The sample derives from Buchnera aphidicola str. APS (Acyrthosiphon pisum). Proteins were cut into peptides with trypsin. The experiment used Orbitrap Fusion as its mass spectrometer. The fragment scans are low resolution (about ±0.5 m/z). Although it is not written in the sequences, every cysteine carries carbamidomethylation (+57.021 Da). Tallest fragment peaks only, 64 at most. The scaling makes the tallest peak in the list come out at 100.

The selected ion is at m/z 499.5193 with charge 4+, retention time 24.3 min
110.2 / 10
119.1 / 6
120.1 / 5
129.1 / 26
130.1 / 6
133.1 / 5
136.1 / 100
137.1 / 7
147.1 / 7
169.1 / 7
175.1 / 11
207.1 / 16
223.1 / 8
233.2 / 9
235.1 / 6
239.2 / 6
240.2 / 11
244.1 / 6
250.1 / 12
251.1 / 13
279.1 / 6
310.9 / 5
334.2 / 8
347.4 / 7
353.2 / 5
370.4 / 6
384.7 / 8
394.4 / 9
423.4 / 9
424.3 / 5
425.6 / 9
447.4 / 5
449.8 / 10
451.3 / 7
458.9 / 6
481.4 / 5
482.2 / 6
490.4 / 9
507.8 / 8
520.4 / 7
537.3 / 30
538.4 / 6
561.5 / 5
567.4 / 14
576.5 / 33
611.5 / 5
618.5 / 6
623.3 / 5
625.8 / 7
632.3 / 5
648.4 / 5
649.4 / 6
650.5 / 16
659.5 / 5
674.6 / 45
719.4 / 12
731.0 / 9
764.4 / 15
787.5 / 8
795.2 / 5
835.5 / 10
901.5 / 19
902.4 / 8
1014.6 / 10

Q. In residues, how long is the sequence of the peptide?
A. Its length is 16 residues.

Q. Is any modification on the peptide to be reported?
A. No, none.

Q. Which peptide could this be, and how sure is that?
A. YDQKIPVHINHINTFR
ID confidence: firm
Competing matches: n/a

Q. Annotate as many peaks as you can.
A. Imm-Y = 136.1; y11++ = 674.6; y9++ = 576.5; y4+ = 537.3; y7+ = 901.5; y5+ = 650.5; a2+ = 251.1; y1+ = 175.1; y8+ = 1014.6; Imm-H = 110.2; y12++ = 731.0; y6++ = 394.4; y3+ = 423.4; y9+++ = 384.7; y8++ = 507.8; y7+ iso1 = 902.4; y6+ = 787.5; y4-NH3+ = 520.4; y10++ = 625.8; b2+ = 279.1; y4+ iso1 = 538.4; b5+ = 648.4; y13++ = 795.2